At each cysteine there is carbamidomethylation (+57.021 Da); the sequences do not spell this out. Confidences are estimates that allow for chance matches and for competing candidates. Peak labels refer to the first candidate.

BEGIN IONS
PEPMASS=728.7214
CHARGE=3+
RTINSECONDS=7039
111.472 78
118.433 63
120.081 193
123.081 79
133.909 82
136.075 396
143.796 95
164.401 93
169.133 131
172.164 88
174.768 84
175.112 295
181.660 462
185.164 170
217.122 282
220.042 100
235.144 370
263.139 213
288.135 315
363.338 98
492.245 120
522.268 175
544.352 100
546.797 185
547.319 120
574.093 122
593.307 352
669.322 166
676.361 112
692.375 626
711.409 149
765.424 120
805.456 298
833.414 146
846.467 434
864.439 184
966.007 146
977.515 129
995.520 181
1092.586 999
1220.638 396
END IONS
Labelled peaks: 120.081 -> imm. F; 136.075 -> imm. Y; 235.144 -> a2; 263.139 -> b2; 288.135 -> internal-PW[Trp->Kynurenin]; 522.268 -> y4; 546.797 -> y9 2+; 593.307 -> y5; 692.375 -> y6; 765.424 -> y14 2+; 805.456 -> y7; 833.414 -> b8-H2O; 977.515 -> y8-H2O; 995.520 -> y8; 1092.586 -> b11; 1220.638 -> y11
Plausible peptides: {"VYTGYAPVIGAPW[Trp->Kynurenin]LVAFAER": 0.40, "anything else": 0.60}
Measured neutral mass: 2183.142 Da

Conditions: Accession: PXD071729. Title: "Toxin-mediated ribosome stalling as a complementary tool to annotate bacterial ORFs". Species: Mycobacterium tuberculosis H37Rv. Cleaved with trypsin. Acquisition instrument: Orbitrap Eclipse.